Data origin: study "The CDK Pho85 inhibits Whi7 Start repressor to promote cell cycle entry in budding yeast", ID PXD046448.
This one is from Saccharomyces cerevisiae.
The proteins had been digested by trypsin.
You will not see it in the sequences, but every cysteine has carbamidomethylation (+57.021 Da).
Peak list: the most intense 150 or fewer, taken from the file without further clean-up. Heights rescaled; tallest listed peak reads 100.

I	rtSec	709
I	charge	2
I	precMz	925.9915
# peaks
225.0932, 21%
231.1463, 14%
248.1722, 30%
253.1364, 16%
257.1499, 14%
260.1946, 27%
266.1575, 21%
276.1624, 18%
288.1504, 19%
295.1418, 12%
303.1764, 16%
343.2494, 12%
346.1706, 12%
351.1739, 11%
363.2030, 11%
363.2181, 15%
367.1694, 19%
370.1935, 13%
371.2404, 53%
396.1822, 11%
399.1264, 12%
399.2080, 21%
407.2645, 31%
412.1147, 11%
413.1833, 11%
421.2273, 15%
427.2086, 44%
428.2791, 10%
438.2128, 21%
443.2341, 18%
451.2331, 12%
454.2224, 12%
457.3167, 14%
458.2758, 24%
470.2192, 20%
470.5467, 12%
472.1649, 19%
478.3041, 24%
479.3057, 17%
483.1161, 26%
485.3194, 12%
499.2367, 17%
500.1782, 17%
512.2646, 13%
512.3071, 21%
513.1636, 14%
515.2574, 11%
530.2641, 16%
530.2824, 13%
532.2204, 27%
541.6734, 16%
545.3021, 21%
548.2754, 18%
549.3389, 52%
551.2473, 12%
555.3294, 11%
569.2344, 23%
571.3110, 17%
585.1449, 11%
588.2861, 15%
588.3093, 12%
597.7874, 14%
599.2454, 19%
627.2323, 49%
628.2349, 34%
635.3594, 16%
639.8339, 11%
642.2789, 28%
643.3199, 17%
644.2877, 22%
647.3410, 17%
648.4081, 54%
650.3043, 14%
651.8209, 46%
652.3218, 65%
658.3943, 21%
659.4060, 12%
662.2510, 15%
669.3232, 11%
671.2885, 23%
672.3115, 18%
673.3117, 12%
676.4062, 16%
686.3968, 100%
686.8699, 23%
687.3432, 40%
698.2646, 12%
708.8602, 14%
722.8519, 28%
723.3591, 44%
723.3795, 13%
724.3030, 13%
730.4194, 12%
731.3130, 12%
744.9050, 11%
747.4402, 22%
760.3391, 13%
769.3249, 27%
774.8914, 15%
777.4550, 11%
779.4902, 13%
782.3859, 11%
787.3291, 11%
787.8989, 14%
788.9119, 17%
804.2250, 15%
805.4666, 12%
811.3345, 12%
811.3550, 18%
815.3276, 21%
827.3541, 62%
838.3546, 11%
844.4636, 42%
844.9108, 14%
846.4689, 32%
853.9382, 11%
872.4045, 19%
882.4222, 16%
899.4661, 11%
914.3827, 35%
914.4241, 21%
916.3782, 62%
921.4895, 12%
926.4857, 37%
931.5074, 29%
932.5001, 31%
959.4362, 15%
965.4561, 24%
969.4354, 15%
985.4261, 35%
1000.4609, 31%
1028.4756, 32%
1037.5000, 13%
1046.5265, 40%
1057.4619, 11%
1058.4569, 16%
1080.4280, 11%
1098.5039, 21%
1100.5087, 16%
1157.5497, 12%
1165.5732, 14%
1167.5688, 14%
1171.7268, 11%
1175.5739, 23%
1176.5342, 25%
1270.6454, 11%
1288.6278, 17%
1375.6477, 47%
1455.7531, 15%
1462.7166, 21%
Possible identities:
- KFLSSLEDSSAHAAFLK (confident)
Modified residues: none; Formula: C84H131N21O26; Share of listed intensity explained: 31%; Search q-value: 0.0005; Protein: Protein SRL3 (SRL3, P36167); Residues: 178-194; Species: Saccharomyces cerevisiae
What each peak is:
248.1722: a2
260.1946: y2
367.1694: SAHA internal
371.2404: b3-H2O
407.2645: y3
427.2086: HAAF internal
458.2758: b4-H2O
478.3041: y4
515.2574: y10-NH3++
545.3021: b5-H2O
549.3389: y5
588.2861: y11++
648.4081: a6
651.8209: b12++
652.3218: b12++ iso1
658.3943: b6-H2O
676.4062: b6
686.3968: y6
687.3432: b13++
722.8519: b14++
723.3591: y14-NH3++
844.4636: y8
931.5074: y9
1046.5265: y10
1157.5497: y11-H2O
1165.5732: b11
1175.5739: y11
1270.6454: y12-H2O
1288.6278: y12
1462.7166: y14